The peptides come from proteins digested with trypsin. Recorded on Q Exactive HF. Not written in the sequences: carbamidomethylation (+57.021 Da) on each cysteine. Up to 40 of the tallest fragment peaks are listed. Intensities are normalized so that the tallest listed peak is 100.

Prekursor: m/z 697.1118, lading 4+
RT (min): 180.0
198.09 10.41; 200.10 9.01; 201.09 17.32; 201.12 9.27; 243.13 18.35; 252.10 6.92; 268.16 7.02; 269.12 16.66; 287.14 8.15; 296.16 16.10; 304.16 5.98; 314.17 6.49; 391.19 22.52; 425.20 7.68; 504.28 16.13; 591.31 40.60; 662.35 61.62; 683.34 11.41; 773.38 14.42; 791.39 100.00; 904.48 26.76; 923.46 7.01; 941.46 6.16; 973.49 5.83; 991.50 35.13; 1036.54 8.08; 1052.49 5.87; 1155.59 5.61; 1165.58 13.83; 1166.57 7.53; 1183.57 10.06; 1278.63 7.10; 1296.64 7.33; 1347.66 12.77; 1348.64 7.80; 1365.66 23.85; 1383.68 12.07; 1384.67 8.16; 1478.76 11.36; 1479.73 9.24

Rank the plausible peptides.
  EALEFDLVHELSIVAQSIEASLSER (confidence 99%)

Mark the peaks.
200.10 is internal AQ | 201.09 is b_2 | 201.12 is internal LS | 243.13 is internal LE | 287.14 is y_2-NH3 | 296.16 is y_5 2+ | 304.16 is y_2 | 314.17 is b_3 | 391.19 is y_3 | 425.20 is b_4-H2O | 504.28 is y_4 | 591.31 is y_5 | 662.35 is y_6 | 683.34 is b_12-H2O 2+ | 773.38 is y_7-H2O | 791.39 is y_7 | 904.48 is y_8 | 973.49 is y_9-H2O | 991.50 is y_9 | 1183.57 is b_10 | 1278.63 is b_11-H2O | 1296.64 is b_11 | 1365.66 is b_12-H2O | 1383.68 is b_12 | 1478.76 is b_13-H2O

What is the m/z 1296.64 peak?
Identity of m/z 1296.64: b_11 - the first 11 residues (EALEFDLVHEL), charge 1+.

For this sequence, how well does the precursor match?
We calculate m/z 697.1118, so the error is 0.0 ppm.